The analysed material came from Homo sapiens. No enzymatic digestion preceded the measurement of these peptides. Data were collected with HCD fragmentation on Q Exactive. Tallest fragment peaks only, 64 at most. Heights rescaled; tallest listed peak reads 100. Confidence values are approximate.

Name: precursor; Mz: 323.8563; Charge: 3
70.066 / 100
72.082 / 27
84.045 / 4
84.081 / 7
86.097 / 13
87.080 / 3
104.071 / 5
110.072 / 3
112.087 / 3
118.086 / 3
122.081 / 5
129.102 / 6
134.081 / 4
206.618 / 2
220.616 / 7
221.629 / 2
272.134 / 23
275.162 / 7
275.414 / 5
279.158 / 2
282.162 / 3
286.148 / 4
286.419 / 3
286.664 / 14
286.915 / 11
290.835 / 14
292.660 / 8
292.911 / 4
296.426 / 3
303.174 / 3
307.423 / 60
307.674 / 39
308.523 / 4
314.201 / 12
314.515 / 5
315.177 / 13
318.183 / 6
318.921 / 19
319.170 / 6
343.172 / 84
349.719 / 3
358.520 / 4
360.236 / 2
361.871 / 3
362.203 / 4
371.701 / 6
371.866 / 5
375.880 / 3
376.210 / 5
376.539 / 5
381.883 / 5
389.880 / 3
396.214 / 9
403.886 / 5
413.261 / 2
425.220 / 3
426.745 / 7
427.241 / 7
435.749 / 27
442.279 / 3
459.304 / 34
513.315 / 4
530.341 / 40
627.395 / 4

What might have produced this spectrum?
1. RDAPAGRKV (very likely, 90%)

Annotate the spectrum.
P immonium = 70.066, V immonium = 72.082, K-NH3 immonium = 84.081, R-NH3 immonium = 112.087, y1 = 118.086, b4^2 = 220.616, b2 = 272.134, y6^2 = 314.201, a3 = 315.177, parent-NH3^3 = 318.183, b3 = 343.172, y7^2 = 349.719, int(AGRK) = 413.261, b8^2 = 426.745, y4-NH3 = 442.279, y4 = 459.304, y5-NH3 = 513.315, y5 = 530.341, y6 = 627.395

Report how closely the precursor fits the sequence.
We calculate m/z 323.8578, so the error is -4.6 ppm.

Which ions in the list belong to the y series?
y1, y4, y5, y6 and y7.

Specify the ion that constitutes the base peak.
At m/z 70.066 the ion is P immonium, which denotes the immonium ion of proline.